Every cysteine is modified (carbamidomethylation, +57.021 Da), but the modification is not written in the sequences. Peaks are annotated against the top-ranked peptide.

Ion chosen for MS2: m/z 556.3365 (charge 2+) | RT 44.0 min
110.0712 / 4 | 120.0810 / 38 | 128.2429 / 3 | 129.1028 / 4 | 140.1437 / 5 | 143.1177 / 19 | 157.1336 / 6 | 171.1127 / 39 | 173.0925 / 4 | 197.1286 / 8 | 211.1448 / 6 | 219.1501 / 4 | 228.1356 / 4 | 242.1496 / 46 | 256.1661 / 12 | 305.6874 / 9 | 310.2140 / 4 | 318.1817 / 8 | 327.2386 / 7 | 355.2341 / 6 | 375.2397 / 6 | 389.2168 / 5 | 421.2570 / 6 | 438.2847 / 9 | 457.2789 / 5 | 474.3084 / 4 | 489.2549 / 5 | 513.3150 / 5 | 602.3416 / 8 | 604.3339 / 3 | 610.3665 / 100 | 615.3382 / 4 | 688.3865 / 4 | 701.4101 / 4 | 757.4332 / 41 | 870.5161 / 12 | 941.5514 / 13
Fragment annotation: immonium F 120.08; a2 143.12; b2 171.11; y2 173.09; b3 242.15; int(AAL) 256.17; y6++ 305.69; a4 327.24; b4 355.23; int(PALR) 438.28; y5 513.32; y6 610.37; y7 757.43; y8 870.52; y9 941.55
Best candidate: VAALFPALRPG - 99%
Modifications: none
Chemical formula: C53H86N14O12
Calculated mass: 1110.6550 Da
Precursor error: +3.1 ppm
Bonds covered: 6 of 10
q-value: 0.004
Source protein: Sequestosome-1 (SQSTM1, Q13501)
Position in protein: 51-61
Species: Homo sapiens
Measured neutral mass: 1110.658 Da
Peptide ends: one end was not made by the enzyme
Order taken from the database: V1-A2, A7-R9, P10-G11

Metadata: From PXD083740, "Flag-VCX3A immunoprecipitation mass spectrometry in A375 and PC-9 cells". The biological source of the sample is Homo sapiens. Digestion was done with trypsin. MS instrument: Q Exactive HF | fragmentation: HCD.